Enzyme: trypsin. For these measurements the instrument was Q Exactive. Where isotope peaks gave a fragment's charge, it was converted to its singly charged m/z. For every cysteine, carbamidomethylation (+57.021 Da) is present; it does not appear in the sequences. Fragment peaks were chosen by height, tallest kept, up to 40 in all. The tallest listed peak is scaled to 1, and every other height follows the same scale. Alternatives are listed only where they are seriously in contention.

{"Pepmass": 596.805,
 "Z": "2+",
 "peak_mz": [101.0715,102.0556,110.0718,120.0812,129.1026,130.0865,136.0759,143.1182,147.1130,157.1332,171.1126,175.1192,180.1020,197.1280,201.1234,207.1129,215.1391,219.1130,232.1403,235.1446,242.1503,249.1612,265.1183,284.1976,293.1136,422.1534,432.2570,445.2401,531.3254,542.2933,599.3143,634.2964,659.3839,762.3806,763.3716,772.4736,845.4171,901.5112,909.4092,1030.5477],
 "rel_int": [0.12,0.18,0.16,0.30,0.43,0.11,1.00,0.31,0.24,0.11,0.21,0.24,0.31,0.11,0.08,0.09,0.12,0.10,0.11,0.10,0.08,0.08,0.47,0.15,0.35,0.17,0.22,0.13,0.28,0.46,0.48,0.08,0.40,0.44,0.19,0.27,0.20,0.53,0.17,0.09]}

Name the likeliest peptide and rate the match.
GILM[Oxidation]YGPPGSGK
Match confidence: 0.99

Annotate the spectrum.
y1 = 147.11, y5 = 445.24, y6 = 542.29, y7 = 599.31, y8 = 762.38, y9 = 909.41, b2 = 171.11, b3 = 284.20, b8 = 845.42, y1-H2O = 129.10, y1-NH3 = 130.09, a2 = 143.12, immonium Y = 136.08

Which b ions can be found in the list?
b2, b3 and b8.

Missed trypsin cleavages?
There are none.

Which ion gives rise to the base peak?
mz=136.0759; ion=immonium Y; description=the immonium ion of tyrosine